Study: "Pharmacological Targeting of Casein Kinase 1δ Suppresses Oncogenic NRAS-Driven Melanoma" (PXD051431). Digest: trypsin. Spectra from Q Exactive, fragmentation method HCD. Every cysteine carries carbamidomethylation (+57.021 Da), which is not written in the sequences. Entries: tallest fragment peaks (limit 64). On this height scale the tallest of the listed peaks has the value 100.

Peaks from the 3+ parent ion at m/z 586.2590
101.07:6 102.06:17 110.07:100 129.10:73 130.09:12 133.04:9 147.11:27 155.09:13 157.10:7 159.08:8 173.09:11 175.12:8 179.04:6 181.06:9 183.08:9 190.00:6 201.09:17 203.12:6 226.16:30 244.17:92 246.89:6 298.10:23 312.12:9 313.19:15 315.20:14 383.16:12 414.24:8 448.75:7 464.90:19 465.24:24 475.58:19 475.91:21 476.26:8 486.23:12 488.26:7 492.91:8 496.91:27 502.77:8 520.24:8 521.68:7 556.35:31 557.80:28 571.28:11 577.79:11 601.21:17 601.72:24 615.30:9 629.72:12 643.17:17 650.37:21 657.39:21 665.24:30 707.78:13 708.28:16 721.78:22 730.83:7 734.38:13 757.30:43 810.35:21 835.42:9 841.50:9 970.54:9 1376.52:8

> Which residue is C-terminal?
Residue: lysine (K).

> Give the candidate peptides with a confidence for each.
- HCDDDGRTEN(+0.98)GALAPK [fairly confident]

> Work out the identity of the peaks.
[(102.06, "imm E"), (110.07, "imm H"), (129.10, "y1-H2O"), (130.09, "y1-NH3"), (133.04, "imm C(cam)"), (147.11, "y1"), (226.16, "y2-H2O"), (244.17, "y2"), (298.10, "b2"), (313.19, "int. GALA"), (315.20, "y3"), (556.35, "y6"), (557.80, "y11 2+"), (601.21, "b10 2+"), (601.72, "b10 2+ isotope"), (615.30, "y12 2+"), (629.72, "b11 2+"), (643.17, "b5"), (665.24, "b12 2+"), (721.78, "b13 2+"), (757.30, "b14 2+"), (810.35, "y15 2+")]

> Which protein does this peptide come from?
Zinc finger protein 24 (ZNF24, P17028), residues 188 to 203.

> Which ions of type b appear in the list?
b2, b5, b10, b11, b12, b13 and b14.